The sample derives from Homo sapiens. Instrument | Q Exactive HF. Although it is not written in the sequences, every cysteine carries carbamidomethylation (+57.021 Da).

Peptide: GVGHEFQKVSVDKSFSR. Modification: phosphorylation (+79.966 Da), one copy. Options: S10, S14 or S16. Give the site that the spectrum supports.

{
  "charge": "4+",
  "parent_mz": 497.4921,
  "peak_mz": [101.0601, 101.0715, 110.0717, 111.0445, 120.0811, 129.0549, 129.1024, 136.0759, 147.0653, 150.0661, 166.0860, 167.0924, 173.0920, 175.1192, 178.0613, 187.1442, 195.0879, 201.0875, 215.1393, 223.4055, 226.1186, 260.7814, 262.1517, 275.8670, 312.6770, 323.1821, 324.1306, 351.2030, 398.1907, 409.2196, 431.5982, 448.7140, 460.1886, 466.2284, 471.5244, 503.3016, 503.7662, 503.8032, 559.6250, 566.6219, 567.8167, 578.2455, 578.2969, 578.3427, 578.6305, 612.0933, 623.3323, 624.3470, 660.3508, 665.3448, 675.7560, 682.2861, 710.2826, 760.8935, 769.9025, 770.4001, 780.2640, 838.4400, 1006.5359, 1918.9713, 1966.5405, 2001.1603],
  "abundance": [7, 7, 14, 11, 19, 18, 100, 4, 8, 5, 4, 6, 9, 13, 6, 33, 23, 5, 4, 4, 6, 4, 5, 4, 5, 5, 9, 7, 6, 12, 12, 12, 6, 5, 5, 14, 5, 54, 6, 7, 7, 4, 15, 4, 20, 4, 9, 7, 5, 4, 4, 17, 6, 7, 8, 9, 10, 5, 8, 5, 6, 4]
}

Modification at S10 explains y(5)++ at 312.6770 and y(5) at 624.3470; modification at S14 does not. The ion evidence from y(2) at 262.1517, y(3) at 409.2196 and y(5) at 624.3470 matches a modified S10 and not a modification on S16. S10 is the site: GVGHEFQKVS(ph)VDKSFSR.

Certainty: confident, 99%
Peak identities:
  175.1192 y(1) +R
  262.1517 y(2) +S
  409.2196 y(3) +F
  624.3470 y(5) +KS
  312.6770 y(5)++
  838.4400 y(7) +VD
  1006.5359 y(9)-H3PO4
  503.7662 y(9)-H3PO4++
  567.8167 y(10)-H3PO4++
  769.9025 y(13)-H3PO4++
  129.1024 a(2)
  324.1306 GHE internal
  503.3016 FQKV internal
  101.0715 imm(Q)
  110.0717 imm(H)
  120.0811 imm(F)
  770.4001 y(13)-H3PO4++ isotope